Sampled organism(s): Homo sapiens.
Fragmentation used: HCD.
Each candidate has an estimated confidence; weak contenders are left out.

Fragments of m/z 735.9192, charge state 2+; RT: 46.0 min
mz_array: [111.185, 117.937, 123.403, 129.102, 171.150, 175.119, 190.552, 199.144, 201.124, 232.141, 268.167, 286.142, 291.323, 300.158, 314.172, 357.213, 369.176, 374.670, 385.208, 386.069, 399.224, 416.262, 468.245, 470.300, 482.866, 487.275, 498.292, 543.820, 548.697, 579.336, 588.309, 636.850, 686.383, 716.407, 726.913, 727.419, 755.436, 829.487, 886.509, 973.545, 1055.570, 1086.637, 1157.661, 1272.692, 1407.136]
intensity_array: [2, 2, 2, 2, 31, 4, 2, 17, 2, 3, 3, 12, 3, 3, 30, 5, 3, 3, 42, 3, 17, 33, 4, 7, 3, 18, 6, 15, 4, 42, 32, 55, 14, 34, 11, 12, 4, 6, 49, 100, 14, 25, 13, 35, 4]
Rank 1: VVDALSGLKGDLAGR
Estimated confidence: very high
Mods: none
Formula: C63H111N19O21
Monoisotopic mass: 1469.8202 Da
Error: +2.5 ppm
Intensity explained: 95%
Cleavages seen: 12 of 14
From protein: Creatine kinase U-type, mitochondrial (CKMT1A, P12532)
Position in protein: 191-205
Organism: Homo sapiens
Stretches of unproven order: G10-D11, L12-A13
Annotated peaks:
175.119,y1
232.141,y2
416.262,y4
588.309,y6
716.407,y7
829.487,y8
886.509,y9
973.545,y10
487.275,y10++
1086.637,y11
543.820,y11++
1157.661,y12
579.336,y12++
1272.692,y13
636.850,y13++
686.383,y14++
199.144,b2
314.172,b3
385.208,b4
498.292,b5
755.436,b8
1055.570,b11
171.150,a2
357.213,a4
470.300,a5
726.913,parent-H2O++
201.124,internal LS
286.142,internal VDA
300.158,internal DAL
399.224,internal VDAL
727.419,parent-H2O++ iso1